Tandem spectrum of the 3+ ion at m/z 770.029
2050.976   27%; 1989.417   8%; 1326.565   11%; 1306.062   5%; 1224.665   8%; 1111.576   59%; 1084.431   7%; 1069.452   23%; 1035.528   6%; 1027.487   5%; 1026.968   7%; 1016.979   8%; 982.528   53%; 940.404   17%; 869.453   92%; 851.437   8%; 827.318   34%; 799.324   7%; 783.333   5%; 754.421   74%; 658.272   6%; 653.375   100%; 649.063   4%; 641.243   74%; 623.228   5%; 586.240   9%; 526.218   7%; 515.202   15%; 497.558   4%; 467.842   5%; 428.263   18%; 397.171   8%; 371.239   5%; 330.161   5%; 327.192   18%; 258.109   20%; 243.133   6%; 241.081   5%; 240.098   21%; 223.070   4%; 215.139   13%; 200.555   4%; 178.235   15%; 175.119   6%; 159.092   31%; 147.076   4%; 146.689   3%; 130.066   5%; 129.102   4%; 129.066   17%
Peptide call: EQPPSDEDWLELDTPQGPVR, 99%
Chemical formula: C100H150N26O37 | Backbone bonds with an ion: 10 of 19 | Stretches of unproven order: E1-Q2, P3-W9, P15-Q16, P18-V19
Explained peaks:
159.092  Imm-W
175.119  y(1)
215.139  internal-LE-CO
240.098  b(2)-H2O
241.081  b(2)-NH3
243.133  internal-LE
258.109  b(2)
327.192  y(6)²⁺
371.239  y(3)
397.171  internal-PPSD
428.263  y(4)
526.218  internal-PPSDE
641.243  internal-PPSDED
653.375  y(6)
754.421  y(7)
851.437  y(8)-H2O
869.453  y(8)
982.528  y(9)
1016.979  y(18)-H2O²⁺
1084.431  b(9)
1111.576  y(10)
1224.665  y(11)
1326.565  b(11)
2050.976  y(18)

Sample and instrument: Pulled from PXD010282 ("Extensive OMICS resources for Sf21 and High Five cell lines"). Species in the dataset: Spodoptera frugiperda and Trichoplusia ni. Experimental condition: strain: High Five; material: cells; extract: tryptic peptides, high pH reversed-phase prefractionated; method: MaxQuant Andromeda peak list, HCD FTMS. Digestion of the proteins employed trypsin. Fragments with a clear isotope pattern were recalculated as singly charged ions.